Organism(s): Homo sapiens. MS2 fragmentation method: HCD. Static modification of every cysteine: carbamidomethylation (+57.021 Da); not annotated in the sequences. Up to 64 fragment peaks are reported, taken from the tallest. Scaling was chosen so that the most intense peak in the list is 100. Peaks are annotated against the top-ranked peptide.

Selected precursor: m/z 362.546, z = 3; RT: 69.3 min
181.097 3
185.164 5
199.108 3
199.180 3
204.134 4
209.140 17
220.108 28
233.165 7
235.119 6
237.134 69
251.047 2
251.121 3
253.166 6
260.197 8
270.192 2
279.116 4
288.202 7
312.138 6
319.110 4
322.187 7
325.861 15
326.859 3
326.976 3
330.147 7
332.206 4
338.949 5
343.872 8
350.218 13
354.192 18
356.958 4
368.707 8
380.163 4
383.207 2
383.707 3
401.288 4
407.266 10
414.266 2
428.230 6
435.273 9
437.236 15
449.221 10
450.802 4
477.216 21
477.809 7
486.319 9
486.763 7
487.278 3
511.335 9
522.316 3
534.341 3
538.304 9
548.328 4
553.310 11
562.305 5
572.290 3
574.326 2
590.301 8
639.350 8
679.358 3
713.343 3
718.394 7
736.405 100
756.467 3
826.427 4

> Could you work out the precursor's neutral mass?
1084.616 Da, found by subtracting 1.00728 from the m/z and multiplying the difference by 3.

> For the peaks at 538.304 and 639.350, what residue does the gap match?
The separation is 101.046, consistent with threonine (T) at residue mass 101.048.

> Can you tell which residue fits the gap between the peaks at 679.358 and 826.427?
Gap of 147.069 observed, consistent with residue mass 147.068 for phenylalanine (F).

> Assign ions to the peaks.
260.20 → y2
407.27 → y3
204.13 → y3²⁺
538.30 → y4
639.35 → y5
736.41 → y6
368.71 → y6²⁺
437.24 → y7²⁺
350.22 → b3
679.36 → b6
826.43 → b7
718.39 → y6-H2O
428.23 → y7-H2O²⁺
332.21 → b3-H2O
185.16 → a2
312.14 → PTM-H2O internal
330.15 → PTM internal
380.16 → TMF internal
477.22 → PTMF internal
590.30 → PTMFI internal

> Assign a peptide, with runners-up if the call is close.
IVHPTMFIK - near certain

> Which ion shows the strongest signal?
Peak m/z 736.405 -> y6: the last 6 residues (PTMFIK), charge 1+.

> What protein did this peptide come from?
Rho GTPase-activating protein 1 (ARHGAP1, Q07960), residues 160 to 168.

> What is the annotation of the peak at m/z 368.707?
The ion y6²⁺ accounts for m/z 368.707: the last 6 residues (PTMFIK), charge 2+.